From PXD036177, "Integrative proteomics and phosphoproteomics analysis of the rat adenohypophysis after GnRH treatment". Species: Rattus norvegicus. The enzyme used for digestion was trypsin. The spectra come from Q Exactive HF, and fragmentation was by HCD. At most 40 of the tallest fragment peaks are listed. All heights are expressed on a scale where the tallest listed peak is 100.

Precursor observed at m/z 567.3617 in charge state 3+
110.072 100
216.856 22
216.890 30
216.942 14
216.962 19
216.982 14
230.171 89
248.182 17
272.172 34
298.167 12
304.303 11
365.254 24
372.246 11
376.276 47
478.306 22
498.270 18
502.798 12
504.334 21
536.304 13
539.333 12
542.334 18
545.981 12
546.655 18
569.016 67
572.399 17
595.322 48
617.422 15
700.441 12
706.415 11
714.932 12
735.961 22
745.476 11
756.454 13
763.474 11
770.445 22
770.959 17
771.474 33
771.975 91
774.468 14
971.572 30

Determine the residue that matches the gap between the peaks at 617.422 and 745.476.
The gap is 128.054, which matches glutamine (Q), residue mass 128.059.

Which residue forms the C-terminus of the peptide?
Lysine, i.e. K.

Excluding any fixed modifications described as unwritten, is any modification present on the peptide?
The answer is yes: a TMT 6/10/11-plex tag on the N-terminus, a TMT 6/10/11-plex tag on K3 and a TMT 6/10/11-plex tag on K9.

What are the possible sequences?
[+229.1629]-AAK[+229.1629]PEQIQK[+229.1629] (firm)

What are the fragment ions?
376.276 → y1 +K[+229.1629]
504.334 → y2 +Q
617.422 → y3 +I
745.476 → y4 +Q
971.572 → y6 +PE
700.441 → y8(2+) +AK[+229.1629]
372.246 → b2 +[+229.1629]-AA
365.254 → b3(2+) +K[+229.1629]
478.306 → b5(2+) +PE
542.334 → b6(2+) +Q
230.171 → cleaved tag

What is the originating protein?
non-specific serine/threonine protein kinase (Vrk1, A0A8I5XW39), residues 90 to 98 (not unique: other genes encoding it, 1).

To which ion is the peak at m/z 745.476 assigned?
Ion: y4. m/z: 745.476. Corresponds to the last 4 residues (QIQK), charge 1+.

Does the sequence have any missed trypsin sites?
There are none.

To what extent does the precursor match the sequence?
Error +1.9 ppm vs. calculated m/z 567.3606.